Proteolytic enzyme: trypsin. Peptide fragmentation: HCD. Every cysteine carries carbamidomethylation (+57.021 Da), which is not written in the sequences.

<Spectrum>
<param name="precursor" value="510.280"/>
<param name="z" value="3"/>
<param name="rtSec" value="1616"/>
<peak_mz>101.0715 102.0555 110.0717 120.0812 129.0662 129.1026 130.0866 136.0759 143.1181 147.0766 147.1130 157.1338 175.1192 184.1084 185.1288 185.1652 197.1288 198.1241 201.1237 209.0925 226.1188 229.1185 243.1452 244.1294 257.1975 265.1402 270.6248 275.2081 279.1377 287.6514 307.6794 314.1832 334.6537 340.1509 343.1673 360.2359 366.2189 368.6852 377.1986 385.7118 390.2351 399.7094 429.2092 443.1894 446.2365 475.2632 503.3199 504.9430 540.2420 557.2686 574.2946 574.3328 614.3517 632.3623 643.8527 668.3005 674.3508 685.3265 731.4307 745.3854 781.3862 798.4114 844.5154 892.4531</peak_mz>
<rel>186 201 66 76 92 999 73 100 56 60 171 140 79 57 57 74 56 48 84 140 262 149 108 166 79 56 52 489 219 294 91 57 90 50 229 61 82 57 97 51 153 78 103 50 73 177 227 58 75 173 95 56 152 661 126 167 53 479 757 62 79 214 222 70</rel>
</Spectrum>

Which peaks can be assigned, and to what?
101.0715	imm(Q)
102.0555	imm(E)
129.1026	y1-18
130.0866	y1-17
147.1130	y1
201.1237	VE-28 internal
226.1188	b2-17
229.1185	VE internal
243.1452	b2
244.1294	DK internal
257.1975	y2-18
270.6248	b5-17^2
275.2081	y2
279.1377	b5^2
307.6794	y5-18^2
314.1832	b3
334.6537	b6-17^2
343.1673	b6^2
366.2189	y6^2
390.2351	y3
399.7094	b7^2
429.2092	b4
443.1894	ADQQ internal
503.3199	y4
540.2420	b5-17
557.2686	b5
614.3517	y5-18
632.3623	y5
643.8527	y11^2
668.3005	b6-17
685.3265	b6
731.4307	y6
781.3862	b7-17
798.4114	b7
844.5154	y7

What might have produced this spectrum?
1) NKADQQLVEIDKK (prob. 90%)

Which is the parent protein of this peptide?
Nipped-B-like protein (NIPBL, Q6KC79), residues 2336 to 2348.